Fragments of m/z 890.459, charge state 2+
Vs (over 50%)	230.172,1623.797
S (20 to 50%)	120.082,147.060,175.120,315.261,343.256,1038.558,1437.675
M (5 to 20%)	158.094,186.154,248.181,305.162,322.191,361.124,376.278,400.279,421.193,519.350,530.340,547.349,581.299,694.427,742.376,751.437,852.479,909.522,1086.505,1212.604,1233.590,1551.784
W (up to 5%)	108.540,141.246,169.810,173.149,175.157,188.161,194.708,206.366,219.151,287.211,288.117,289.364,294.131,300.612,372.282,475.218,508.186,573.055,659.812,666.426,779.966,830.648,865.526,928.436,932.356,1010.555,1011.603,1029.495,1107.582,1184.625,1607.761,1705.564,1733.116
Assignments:
y1 +R: 175.120
y2 +F: 322.191
y5 +C[Propionamide]FV: 742.376
y7 +GE: 928.436
y8 +T: 1029.495
y9 +G: 1086.505
y10 +F: 1233.590
y12 +GF: 1437.675
b1 +[TMT6plex]-L: 343.256
b2 +G: 400.279
b3 +F: 547.349
b4 +F: 694.427
b5 +G: 751.437
b6 +T: 852.479
b7 +G: 909.522
b8 +E: 1038.558
b9 +C[Propionamide]: 1212.604
y1-NH3: 158.094
y2-NH3: 305.162
a1: 315.261
a2: 372.282
a3: 519.350
a4: 666.426
a8: 1010.555
int(C[Propionamide]FV): 421.193
int(GEC[Propionamide]F): 508.186
Imm-F: 120.082
intact tag: 230.172
Candidates: {"[TMT6plex]-LGFFGTGEC[Propionamide]FVFR": 0.99}
Modified residues: a TMT 6/10/11-plex tag on the N-terminus and propionamide on C9
Intensity explained: 64%
Backbone bonds with an ion: 11 of 12
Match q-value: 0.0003
Protein: TBC1 domain family member 24 (Tbc1d24, Q3UUG6)
Stretches of unproven order: F10-V11

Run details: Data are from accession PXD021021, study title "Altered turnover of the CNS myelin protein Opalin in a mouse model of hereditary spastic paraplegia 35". Sample organism: Mus musculus. Recorded for this sample: material: brain myelin; mixed conditions: wild type and FA2H knockout at 6, 13 and 17 months. The peptides result from digestion with trypsin. Measured on LTQ Orbitrap Velos. Charge deconvolution was applied to those fragments whose charge was readable.